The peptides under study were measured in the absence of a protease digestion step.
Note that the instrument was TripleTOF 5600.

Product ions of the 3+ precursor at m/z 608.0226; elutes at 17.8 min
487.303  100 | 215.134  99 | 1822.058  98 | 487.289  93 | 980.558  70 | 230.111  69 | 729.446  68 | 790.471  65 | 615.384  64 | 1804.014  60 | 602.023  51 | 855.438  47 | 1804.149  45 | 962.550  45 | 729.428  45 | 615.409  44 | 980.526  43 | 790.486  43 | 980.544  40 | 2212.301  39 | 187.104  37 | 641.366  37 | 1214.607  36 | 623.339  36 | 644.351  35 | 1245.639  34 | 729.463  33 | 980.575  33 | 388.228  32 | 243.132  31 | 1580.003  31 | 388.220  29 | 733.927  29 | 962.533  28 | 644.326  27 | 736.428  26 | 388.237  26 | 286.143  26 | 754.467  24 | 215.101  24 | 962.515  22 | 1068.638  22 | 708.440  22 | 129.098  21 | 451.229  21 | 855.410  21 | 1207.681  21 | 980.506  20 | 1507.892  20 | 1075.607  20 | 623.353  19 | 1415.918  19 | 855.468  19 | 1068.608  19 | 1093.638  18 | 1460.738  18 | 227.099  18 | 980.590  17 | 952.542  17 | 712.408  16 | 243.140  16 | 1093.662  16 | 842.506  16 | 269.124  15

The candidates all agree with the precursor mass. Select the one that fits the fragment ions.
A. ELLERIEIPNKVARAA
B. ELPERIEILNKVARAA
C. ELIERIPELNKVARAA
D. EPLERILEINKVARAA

C, which is ELIERIPELNKVARAA. Compare the matched b and y ions: 12 for A, 10 for B, 14 for C and 9 for D.

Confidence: 99%
Fragment assignments: 215.134 -> a2, 243.132 -> b2, 388.228 -> y4, 487.303 -> y5, 602.023 -> parent-18(3+), 615.384 -> y6, 623.353 -> b5-18, 641.366 -> b5, 712.408 -> y7-17, 729.428 -> y7, 733.927 -> y13(2+), 736.428 -> b6-18, 754.467 -> b6, 790.471 -> y14(2+), 842.506 -> y8, 952.542 -> a8, 962.533 -> b8-18, 980.544 -> b8, 1068.608 -> y10, 1075.607 -> b9-18, 1093.638 -> b9, 1207.681 -> b10, 1822.058 -> parent